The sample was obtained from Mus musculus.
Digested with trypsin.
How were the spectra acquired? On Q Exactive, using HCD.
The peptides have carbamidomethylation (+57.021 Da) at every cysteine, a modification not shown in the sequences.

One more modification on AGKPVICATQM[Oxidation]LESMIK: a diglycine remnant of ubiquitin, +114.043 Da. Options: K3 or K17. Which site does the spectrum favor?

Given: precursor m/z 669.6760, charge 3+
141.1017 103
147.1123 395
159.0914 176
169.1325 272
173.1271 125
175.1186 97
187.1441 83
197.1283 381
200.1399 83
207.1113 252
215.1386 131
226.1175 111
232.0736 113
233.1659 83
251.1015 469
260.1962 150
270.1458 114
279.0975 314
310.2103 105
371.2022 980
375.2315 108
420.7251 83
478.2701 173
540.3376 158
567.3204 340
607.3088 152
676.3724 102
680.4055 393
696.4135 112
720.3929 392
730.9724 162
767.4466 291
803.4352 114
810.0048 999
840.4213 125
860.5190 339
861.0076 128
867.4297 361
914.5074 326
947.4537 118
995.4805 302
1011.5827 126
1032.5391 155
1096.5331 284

K3 is the modified position, so the peptide reads AGK[GG]PVICATQM[Oxidation]LESMIK. Localization to K3 is in line with y1 at 147.1123, b3 at 371.2022 and b6 at 680.4055; localization to K17 is not.

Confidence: 0.99
Fragment annotation: y1 (147.1123), y2 (260.1962), y4 (478.2701), y5 (607.3088), y6 (720.3929), y7 (867.4297), y8 (995.4805), y9 (1096.5331), b3 (371.2022), b5 (567.3204), b6 (680.4055), b7²⁺ (420.7251), y7-CH4SO (803.4352), y9-CH4SO (1032.5391), b4-NH3²⁺ (226.1175), internal PVI (310.2103)